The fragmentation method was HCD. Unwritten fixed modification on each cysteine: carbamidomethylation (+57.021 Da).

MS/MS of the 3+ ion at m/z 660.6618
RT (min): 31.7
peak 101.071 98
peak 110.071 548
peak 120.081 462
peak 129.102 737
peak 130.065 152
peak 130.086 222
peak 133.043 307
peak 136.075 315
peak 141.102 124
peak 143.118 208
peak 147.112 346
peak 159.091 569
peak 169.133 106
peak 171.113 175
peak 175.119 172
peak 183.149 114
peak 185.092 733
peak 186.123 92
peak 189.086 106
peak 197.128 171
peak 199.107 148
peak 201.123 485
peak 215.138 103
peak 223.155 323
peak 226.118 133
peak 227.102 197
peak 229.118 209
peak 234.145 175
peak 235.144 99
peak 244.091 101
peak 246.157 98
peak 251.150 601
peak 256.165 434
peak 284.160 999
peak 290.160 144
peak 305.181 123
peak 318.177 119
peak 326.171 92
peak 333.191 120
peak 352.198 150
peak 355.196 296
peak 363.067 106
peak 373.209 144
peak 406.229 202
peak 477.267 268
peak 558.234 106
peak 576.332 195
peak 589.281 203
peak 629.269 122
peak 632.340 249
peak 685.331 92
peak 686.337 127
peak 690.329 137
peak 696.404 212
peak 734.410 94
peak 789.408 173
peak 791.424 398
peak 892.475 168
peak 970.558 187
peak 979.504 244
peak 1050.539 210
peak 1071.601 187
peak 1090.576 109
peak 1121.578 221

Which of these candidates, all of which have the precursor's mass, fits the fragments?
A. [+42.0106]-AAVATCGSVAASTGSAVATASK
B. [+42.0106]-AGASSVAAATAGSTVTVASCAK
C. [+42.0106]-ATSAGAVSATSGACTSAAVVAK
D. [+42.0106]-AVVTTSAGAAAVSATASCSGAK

Best fit: A

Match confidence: confident
Annotated peaks: y(1) +K 147.112 | y(2) +S 234.145 | y(3) +A 305.181 | y(4) +T 406.229 | y(5) +A 477.267 | y(6) +V 576.332 | y(8) +SA 734.410 | y(9) +G 791.424 | y(10) +T 892.475 | y(11) +S 979.504 | y(12) +A 1050.539 | y(13) +A 1121.578 | b(2) +[+42.0106]-AA 185.092 | b(3) +V 284.160 | b(4) +A 355.196 | y(1)-H2O 129.102 | y(1)-NH3 130.086 | a(3) 256.165 | Imm-C(cam) 133.043